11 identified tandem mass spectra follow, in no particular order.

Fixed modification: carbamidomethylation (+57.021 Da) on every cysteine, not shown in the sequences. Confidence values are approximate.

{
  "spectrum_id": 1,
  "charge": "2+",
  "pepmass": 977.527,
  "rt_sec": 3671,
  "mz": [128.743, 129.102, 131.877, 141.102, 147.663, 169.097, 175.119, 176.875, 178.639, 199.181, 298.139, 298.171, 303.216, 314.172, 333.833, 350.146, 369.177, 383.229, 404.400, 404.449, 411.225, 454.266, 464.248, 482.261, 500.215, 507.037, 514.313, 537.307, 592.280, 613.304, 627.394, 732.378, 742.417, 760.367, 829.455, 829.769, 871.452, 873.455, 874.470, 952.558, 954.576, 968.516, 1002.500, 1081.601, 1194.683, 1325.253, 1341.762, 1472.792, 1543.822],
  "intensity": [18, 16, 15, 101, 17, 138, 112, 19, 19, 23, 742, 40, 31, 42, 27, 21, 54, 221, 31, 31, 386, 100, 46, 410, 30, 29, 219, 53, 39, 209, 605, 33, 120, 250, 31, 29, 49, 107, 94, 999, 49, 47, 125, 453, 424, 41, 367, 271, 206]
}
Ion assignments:
* 175.119 = y1
* 303.216 = y2
* 514.313 = y4
* 627.394 = y5
* 742.417 = y6
* 952.558 = y8
* 1081.601 = y9
* 1194.683 = y10
* 1341.762 = y11
* 1472.792 = y12
* 1543.822 = y13
* 169.097 = b2
* 298.139 = b3
* 411.225 = b4
* 482.261 = b5
* 613.304 = b6
* 760.367 = b7
* 873.455 = b8
* 1002.500 = b9
* 464.248 = b5-H2O
* 141.102 = a2
* 383.229 = a4
* 454.266 = a5
* 732.378 = a7
* 968.516 = p-H2O^2
* 314.172 = int(AEI)
Peptide: PAEIAMFLEPLDLPNKR
P(correct): 99%
Calculated mass: 1953.0394 Da; Cleavages seen: 13 of 16; Precursor neutral mass: 1953.039 Da

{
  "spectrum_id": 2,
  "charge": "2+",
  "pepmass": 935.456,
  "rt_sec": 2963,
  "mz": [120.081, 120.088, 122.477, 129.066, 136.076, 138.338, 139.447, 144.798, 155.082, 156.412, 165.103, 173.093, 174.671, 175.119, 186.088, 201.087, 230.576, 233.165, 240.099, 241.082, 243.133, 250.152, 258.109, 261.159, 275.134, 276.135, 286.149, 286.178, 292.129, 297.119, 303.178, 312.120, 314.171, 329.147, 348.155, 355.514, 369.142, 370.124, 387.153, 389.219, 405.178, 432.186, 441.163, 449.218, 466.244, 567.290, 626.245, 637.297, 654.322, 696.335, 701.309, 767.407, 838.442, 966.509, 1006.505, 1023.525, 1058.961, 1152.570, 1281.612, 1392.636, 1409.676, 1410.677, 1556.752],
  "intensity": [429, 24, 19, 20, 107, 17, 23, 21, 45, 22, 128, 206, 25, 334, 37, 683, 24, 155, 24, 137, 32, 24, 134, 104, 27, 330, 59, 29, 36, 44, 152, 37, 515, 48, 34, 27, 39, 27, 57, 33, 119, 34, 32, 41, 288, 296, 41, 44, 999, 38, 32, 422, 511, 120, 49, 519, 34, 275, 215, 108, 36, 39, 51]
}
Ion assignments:
* 175.119 = y1
* 303.178 = y2
* 466.244 = y3
* 567.290 = y4
* 654.322 = y5
* 767.407 = y6
* 838.442 = y7
* 966.509 = y8
* 1023.525 = y9
* 1152.570 = y10
* 1281.612 = y11
* 1409.676 = y12
* 1556.752 = y13
* 201.087 = b2
* 314.171 = b3
* 286.149 = y2-NH3
* 449.218 = y3-NH3
* 637.297 = y5-NH3
* 1006.505 = y9-NH3
* 1392.636 = y12-NH3
* 696.335 = y12-H2O^2
* 701.309 = b6-NH3
* 173.093 = a2
* 286.178 = a3
* 186.088 = int(GQ)
* 233.165 = int(IF-CO)
* 240.099 = int(QE-H2O)
* 243.133 = int(EI)
* 258.109 = int(QE)
* 261.159 = int(IF)
* 276.135 = int(FQ)
* 292.129 = int(YQ)
* 369.142 = int(QEE-H2O)
* 387.153 = int(QEE)
* 389.219 = int(IFQ)
* 405.178 = int(FQE)
* 120.081 = Imm-F
* 136.076 = Imm-Y
* 1410.677 = y12 isotope
Peptide: AEIFQEEGQALSTYQR
P(correct): 99%
Calculated mass: 1868.8905 Da; Cleavages seen: 14 of 15; Precursor neutral mass: 1868.897 Da

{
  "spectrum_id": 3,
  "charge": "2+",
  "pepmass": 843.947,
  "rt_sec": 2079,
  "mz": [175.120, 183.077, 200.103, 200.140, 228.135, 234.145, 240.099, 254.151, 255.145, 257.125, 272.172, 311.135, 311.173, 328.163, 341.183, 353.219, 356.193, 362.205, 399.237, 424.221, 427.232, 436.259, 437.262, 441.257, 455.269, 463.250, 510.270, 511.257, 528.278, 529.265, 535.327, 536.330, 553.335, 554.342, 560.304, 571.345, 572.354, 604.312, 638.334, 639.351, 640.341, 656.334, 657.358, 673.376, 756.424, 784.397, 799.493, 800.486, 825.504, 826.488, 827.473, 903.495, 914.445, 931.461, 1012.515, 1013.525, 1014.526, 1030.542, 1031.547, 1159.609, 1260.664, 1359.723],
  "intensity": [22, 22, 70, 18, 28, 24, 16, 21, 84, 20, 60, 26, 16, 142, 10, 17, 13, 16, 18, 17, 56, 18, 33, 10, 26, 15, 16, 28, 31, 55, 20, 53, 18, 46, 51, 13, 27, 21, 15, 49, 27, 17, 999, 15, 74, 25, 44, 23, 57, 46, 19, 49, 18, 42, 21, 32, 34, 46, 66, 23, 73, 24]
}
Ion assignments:
* 234.145 = y2
* 362.205 = y3
* 463.250 = y4
* 560.304 = y5
* 657.358 = y6
* 756.424 = y7
* 903.495 = y8
* 1031.547 = y9
* 1159.609 = y10
* 1260.664 = y11
* 1359.723 = y12
* 200.103 = b2
* 328.163 = b3
* 427.232 = b4
* 528.278 = b5
* 656.334 = b6
* 784.397 = b7
* 931.461 = b8
* 1030.542 = b9
* 639.351 = y6-H2O
* 640.341 = y6-NH3
* 1014.526 = y9-NH3
* 183.077 = b2-NH3
* 311.135 = b3-NH3
* 510.270 = b5-H2O
* 511.257 = b5-NH3
* 638.334 = b6-H2O
* 914.445 = b8-NH3
* 1012.515 = b9-H2O
* 1013.525 = b9-NH3
* 399.237 = a4
* 200.140 = int(QV-CO)
* 228.135 = int(QV)
* 257.125 = int(QQ)
* 356.193 = int(QQV)
* 424.221 = int(PPTQ)
Peptide: AQQVTQQFVPPTQSK
P(correct): 99%
Calculated mass: 1685.8737 Da; Cleavages seen: 12 of 14; Precursor neutral mass: 1685.879 Da

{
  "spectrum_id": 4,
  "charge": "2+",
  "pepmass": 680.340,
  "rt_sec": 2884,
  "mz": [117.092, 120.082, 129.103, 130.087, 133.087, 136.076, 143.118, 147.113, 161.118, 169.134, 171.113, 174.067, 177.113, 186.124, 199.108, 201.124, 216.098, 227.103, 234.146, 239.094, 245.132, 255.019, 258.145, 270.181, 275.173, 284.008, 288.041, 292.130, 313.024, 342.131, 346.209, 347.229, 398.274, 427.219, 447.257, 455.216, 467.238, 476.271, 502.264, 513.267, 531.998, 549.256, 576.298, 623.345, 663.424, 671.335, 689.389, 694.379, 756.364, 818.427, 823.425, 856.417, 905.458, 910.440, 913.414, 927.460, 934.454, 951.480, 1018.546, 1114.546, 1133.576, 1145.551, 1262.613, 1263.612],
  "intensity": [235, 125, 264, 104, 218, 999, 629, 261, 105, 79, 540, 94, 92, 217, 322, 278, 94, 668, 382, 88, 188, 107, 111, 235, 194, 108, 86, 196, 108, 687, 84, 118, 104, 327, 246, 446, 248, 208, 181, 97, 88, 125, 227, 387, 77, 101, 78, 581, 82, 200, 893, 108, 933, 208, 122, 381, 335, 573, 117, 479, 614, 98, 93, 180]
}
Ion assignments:
* 147.113 = y1
* 275.173 = y2
* 346.209 = y3
* 447.257 = y4
* 576.298 = y5
* 689.389 = y6
* 818.427 = y7
* 905.458 = y8
* 1018.546 = y9
* 1133.576 = y10
* 1262.613 = y11
* 227.103 = b2
* 342.131 = b3
* 455.216 = b4
* 913.414 = b8
* 129.103 = y1-H2O
* 130.087 = y1-NH3
* 258.145 = y2-NH3
* 199.108 = a2
* 427.219 = a4
* 671.335 = p-H2O^2
Peptide: PEDISELETAQK
P(correct): 99%
Calculated mass: 1358.6565 Da; Cleavages seen: 11 of 11; Precursor neutral mass: 1358.665 Da

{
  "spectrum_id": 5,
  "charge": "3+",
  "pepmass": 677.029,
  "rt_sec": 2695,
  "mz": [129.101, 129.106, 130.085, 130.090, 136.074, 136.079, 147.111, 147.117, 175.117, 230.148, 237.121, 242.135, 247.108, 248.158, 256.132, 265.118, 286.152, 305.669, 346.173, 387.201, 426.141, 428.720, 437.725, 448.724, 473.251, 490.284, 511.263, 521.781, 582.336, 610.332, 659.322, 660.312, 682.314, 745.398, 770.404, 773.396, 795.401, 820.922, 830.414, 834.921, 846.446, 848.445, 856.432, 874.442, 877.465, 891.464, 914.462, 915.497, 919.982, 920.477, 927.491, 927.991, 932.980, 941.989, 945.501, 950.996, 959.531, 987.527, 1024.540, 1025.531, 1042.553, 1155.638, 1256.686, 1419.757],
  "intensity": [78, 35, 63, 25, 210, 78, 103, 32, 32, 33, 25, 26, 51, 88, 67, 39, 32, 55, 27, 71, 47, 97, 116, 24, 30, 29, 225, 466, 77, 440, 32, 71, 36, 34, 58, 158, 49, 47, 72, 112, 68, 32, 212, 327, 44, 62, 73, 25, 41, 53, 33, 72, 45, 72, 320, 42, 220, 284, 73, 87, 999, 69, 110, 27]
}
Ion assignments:
* 147.111 = y1
* 248.158 = y2
* 490.284 = y4
* 848.445 = y7
* 945.501 = y8
* 473.251 = y8^2
* 1042.553 = y9
* 521.781 = y9^2
* 1155.638 = y10
* 1256.686 = y11
* 1419.757 = y12
* 286.152 = b2
* 511.263 = b4
* 256.132 = b4^2
* 610.332 = b5
* 305.669 = b5^2
* 773.396 = b6
* 387.201 = b6^2
* 874.442 = b7
* 437.725 = b7^2
* 987.527 = b8
* 770.404 = b13^2
* 834.921 = b14^2
* 891.464 = b15^2
* 941.989 = b16^2
* 130.085 = y1-NH3
* 230.148 = y2-H2O
* 927.491 = y8-H2O
* 1024.540 = y9-H2O
* 1025.531 = y9-NH3
* 927.991 = y16-H2O^2
* 856.432 = b7-H2O
* 428.720 = b7-H2O^2
* 932.980 = b16-H2O^2
* 582.336 = a5
* 745.398 = a6
* 846.446 = a7
* 959.531 = a8
* 247.108 = int(YT-H2O)
* 265.118 = int(YT)
* 682.314 = int(PPSRDE)
* 136.074 = Imm-Y
Peptide: REPQVYTLPPSRDELTK
P(correct): 99%
Calculated mass: 2028.0640 Da; Cleavages seen: 12 of 16; Precursor neutral mass: 2028.065 Da

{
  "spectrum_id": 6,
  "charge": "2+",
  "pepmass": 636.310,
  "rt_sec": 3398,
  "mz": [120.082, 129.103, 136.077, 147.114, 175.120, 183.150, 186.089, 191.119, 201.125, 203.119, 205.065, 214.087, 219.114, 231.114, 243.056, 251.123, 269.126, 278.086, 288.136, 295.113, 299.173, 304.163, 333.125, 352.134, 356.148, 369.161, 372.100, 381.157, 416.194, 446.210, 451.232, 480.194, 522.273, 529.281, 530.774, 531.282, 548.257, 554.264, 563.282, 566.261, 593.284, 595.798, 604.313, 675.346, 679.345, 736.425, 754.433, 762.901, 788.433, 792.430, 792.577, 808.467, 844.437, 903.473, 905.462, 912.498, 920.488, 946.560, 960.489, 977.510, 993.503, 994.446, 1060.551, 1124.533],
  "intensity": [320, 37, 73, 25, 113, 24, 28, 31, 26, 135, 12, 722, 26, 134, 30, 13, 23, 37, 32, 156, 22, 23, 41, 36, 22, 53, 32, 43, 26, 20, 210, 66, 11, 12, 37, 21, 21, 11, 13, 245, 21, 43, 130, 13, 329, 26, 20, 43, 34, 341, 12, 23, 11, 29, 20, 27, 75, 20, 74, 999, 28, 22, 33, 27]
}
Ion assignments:
* 175.120 = y1
* 304.163 = y2
* 451.232 = y3
* 566.261 = y4
* 679.345 = y5
* 792.430 = y6
* 920.488 = y7
* 977.510 = y8
* 295.113 = b2
* 352.134 = b3
* 480.194 = b4
* 593.284 = b5
* 960.489 = y8-NH3
* 1060.551 = y9-CH4SO
* 554.264 = y9-NH3^2
* 231.114 = b2-CH4SO
* 288.136 = b3-CH4SO
* 416.194 = b4-CH4SO
* 529.281 = b5-CH4SO
* 604.313 = p-CH4SO^2
* 186.089 = int(GQ)
* 205.065 = int(M[Oxidation]G)
* 299.173 = int(GQL)
* 333.125 = int(M[Oxidation]GQ)
* 446.210 = int(M[Oxidation]GQL)
* 120.082 = Imm-F
Peptide: FM[Oxidation]GQLLDFER
P(correct): 99%
Calculated mass: 1270.6016 Da; Cleavages seen: 8 of 9; Precursor neutral mass: 1270.605 Da

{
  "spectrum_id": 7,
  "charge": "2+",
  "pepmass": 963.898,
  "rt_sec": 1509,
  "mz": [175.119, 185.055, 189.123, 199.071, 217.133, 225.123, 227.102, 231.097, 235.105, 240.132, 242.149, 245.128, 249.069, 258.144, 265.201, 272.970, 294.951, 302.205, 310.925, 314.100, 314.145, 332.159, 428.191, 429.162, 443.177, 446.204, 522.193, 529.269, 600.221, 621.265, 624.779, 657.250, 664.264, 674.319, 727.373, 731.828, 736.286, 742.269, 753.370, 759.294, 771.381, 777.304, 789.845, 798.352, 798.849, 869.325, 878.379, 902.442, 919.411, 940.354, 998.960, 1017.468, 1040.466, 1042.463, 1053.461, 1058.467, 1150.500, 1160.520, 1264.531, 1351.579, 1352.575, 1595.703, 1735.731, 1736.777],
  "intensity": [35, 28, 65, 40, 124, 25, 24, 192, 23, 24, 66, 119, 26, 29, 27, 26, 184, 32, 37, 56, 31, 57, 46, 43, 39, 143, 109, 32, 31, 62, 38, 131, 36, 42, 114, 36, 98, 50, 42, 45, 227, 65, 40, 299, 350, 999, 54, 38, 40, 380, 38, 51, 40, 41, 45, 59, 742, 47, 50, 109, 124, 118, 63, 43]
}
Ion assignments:
* 249.069 = y2
* 600.221 = y5
* 657.250 = y6
* 869.325 = y8
* 940.354 = y9
* 1053.461 = y10
* 1150.500 = y11
* 1264.531 = y12
* 1351.579 = y13
* 1595.703 = y15
* 798.352 = y15^2
* 429.162 = b4
* 777.304 = b7
* 1058.467 = b10
* 789.845 = y15-NH3^2
* 185.055 = b2-H2O
* 314.100 = b3-H2O
* 759.294 = b7-H2O
* 1040.466 = b10-H2O
* 217.133 = int(PF-CO)
* 227.102 = int(EP)
* 235.105 = int(FS)
* 245.128 = int(PF)
* 332.159 = int(PFS)
* 446.204 = int(PFSN)
* 522.193 = int(PDGHD)
* 621.265 = int(PDGHDV)
* 798.849 = y15^2 isotope
* 1352.575 = y13 isotope
Peptide: DSEPFSNPLAPDGHDVDD
P(correct): 90%
Calculated mass: 1925.7915 Da; Cleavages seen: 11 of 17; Precursor neutral mass: 1925.781 Da

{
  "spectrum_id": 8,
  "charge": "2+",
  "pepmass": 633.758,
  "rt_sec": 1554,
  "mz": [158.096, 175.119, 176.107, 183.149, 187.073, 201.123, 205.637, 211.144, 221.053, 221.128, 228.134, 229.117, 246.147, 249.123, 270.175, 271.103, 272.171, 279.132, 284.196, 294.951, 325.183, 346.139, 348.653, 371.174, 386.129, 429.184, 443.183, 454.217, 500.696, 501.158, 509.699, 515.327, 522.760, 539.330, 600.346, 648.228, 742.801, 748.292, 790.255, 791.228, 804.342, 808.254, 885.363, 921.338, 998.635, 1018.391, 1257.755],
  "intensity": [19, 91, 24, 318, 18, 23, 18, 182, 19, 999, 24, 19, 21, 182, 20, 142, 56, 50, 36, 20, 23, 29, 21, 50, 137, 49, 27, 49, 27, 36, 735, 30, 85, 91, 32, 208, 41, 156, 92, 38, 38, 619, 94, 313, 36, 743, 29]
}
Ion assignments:
* 271.103 = y2
* 386.129 = y3
* 501.158 = y4
* 648.228 = y5
* 808.254 = y6
* 921.338 = y7
* 1018.391 = y8
* 509.699 = y8^2
* 249.123 = b2
* 500.696 = y8-H2O^2
* 221.128 = a2
* 183.149 = int(PL-CO)
* 211.144 = int(PL)
* 371.174 = int(PLC)
* 748.292 = int(PLCFDD)
Peptide: TFPLCFDDHD
P(correct): 99%
Calculated mass: 1265.5023 Da; Cleavages seen: 7 of 9; Precursor neutral mass: 1265.501 Da

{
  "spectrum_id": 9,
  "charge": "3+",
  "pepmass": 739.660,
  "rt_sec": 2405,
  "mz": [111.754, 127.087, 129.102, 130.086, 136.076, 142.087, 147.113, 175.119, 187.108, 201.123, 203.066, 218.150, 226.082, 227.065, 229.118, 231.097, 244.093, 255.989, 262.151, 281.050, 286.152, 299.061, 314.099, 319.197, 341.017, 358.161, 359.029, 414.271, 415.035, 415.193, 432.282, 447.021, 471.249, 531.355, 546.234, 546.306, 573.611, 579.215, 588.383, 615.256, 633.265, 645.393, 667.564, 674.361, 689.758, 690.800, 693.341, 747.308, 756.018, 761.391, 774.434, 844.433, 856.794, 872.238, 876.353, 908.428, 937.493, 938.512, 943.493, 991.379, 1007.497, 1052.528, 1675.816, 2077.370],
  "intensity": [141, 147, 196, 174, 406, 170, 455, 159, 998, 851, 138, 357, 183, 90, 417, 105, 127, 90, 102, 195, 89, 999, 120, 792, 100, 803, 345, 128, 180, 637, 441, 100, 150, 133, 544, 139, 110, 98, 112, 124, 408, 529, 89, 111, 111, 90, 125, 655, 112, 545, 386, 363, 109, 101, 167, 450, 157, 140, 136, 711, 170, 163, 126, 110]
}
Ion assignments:
* 147.113 = y1
* 218.150 = y2
* 319.197 = y3
* 432.282 = y4
* 531.355 = y5
* 645.393 = y6
* 774.434 = y7
* 937.493 = y8
* 1052.528 = y9
* 286.152 = b2
* 415.193 = b3
* 546.234 = b4
* 633.265 = b5
* 747.308 = b6
* 876.353 = b7
* 991.379 = b8
* 129.102 = y1-H2O
* 130.086 = y1-NH3
* 201.123 = y2-NH3
* 414.271 = y4-H2O
* 615.256 = b5-H2O
* 203.066 = int(DS)
* 226.082 = int(NE-H2O)
* 244.093 = int(NE)
* 136.076 = Imm-Y
Peptide: REEMSNEDSSDYENVLTAK
P(correct): 99%
Calculated mass: 2215.9539 Da; Cleavages seen: 16 of 18; Precursor neutral mass: 2215.958 Da

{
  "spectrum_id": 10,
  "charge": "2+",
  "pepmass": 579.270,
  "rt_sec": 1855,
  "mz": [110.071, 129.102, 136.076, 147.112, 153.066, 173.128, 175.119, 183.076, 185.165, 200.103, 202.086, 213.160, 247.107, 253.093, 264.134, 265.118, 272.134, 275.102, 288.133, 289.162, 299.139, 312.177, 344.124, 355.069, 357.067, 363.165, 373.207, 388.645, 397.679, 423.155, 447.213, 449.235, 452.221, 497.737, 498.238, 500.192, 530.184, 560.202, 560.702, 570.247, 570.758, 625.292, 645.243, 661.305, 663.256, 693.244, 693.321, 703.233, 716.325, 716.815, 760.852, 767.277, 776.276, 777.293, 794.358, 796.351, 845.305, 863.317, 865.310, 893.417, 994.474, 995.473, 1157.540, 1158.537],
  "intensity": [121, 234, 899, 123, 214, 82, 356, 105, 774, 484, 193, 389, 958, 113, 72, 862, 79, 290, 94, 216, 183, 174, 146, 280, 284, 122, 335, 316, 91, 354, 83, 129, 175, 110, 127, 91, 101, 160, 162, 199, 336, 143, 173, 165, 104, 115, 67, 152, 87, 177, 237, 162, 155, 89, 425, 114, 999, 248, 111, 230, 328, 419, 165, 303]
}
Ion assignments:
* 175.119 = y1
* 312.177 = y2
* 449.235 = y3
* 794.358 = y6
* 397.679 = y6^2
* 893.417 = y7
* 447.213 = y7^2
* 994.474 = y8
* 497.737 = y8^2
* 265.118 = b2
* 247.107 = b2-H2O
* 570.758 = p-NH3^2
* 110.071 = Imm-H
* 136.076 = Imm-Y
* 498.238 = y8^2 isotope
Peptide: YTVTDEHHR
P(correct): 99%
Calculated mass: 1156.5261 Da; Cleavages seen: 6 of 8; Precursor neutral mass: 1156.525 Da

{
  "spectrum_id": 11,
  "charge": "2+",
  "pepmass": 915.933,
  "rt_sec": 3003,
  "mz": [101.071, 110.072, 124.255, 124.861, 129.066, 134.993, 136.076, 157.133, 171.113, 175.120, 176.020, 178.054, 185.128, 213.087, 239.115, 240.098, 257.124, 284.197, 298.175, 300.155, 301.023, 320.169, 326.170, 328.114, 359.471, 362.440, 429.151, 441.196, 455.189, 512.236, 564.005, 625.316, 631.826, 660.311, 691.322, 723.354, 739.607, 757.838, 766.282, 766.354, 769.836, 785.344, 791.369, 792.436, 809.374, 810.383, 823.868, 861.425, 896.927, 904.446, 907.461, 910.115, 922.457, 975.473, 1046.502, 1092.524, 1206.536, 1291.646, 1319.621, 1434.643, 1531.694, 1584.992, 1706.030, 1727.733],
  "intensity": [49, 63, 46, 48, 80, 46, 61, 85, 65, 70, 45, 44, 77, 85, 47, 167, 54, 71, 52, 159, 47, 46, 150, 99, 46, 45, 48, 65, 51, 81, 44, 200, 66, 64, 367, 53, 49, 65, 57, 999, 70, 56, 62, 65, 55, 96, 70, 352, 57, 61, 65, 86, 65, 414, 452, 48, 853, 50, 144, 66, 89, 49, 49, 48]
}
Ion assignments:
* 175.120 = y1
* 691.322 = y5
* 861.425 = y7
* 975.473 = y8
* 1046.502 = y9
* 1206.536 = y10
* 1319.621 = y11
* 660.311 = y11^2
* 1434.643 = y12
* 1531.694 = y13
* 766.354 = y13^2
* 823.868 = y14^2
* 185.128 = b2
* 300.155 = b3
* 512.236 = b5
* 625.316 = b6
* 785.344 = b7
* 757.838 = y13-NH3^2
* 157.133 = a2
* 171.113 = int(GI)
* 213.087 = int(DP)
* 326.170 = int(LDP)
* 328.114 = int(DPD)
* 441.196 = int(LDPD)
Peptide: ALDPDICANGICENLR
P(correct): 99%
Calculated mass: 1829.8400 Da; Cleavages seen: 10 of 15; Precursor neutral mass: 1829.851 Da

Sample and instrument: Source species: Homo sapiens. Peptides were fragmented with HCD.